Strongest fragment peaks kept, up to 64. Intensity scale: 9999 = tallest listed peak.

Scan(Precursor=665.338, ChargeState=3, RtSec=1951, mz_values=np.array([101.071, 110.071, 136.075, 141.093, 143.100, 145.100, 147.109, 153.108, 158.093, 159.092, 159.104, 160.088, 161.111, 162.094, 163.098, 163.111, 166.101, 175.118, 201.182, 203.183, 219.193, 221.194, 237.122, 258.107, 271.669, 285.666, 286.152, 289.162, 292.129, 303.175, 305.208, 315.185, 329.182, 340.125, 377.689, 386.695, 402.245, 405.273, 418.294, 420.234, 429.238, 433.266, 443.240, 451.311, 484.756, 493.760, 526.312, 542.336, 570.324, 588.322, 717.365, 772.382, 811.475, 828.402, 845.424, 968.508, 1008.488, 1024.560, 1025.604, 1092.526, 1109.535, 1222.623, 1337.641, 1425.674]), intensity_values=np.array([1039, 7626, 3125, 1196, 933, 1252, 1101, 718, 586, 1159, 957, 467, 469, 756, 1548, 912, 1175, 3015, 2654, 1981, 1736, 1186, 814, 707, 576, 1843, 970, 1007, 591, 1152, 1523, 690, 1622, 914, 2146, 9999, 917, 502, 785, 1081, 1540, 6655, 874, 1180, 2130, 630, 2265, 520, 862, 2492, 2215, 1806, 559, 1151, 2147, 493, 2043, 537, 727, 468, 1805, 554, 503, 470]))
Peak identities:
Imm-Q: 101.071
Imm-H: 110.071
Imm-Y: 136.075
y1-NH3: 158.093
Imm-W: 159.092
y1: 175.118
internal-QE: 258.107
b2++: 285.666
y2-NH3: 286.152
internal-YQ: 292.129
y2: 303.175
b3++: 329.182
internal-HSD: 340.125
b4-H2O++: 377.689
b4++: 386.695
y3: 402.245
a1: 405.273
b1: 433.266
b5++: 443.240
b6-H2O++: 484.756
b6++: 493.760
a2: 542.336
b2: 570.324
y4: 588.322
y5: 717.365
b4: 772.382
y6-NH3: 828.402
y6: 845.424
b6-H2O: 968.508
y7: 1008.488
y8-NH3: 1092.526
y8: 1109.535
y9: 1222.623
y10: 1337.641
Rank 1: (+304.21)-QHSDITYQEWVQR [confident]
Formula: C81[13C]7H132N25[15N]O27
Calculated mass: 1992.9960 Da
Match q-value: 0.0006
Stretches of unproven order: none

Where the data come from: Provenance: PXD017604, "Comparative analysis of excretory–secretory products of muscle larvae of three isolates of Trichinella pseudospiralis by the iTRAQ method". Sample species: Trichinella pseudospiralis. Sample conditions: material: excretory-secretory products of muscle larvae; time: muscle larva stage; isolates mixed: USA, Australia, Russia (2 channels each). Proteins were subjected to digestion with trypsin. The experiment used Q Exactive as its mass spectrometer.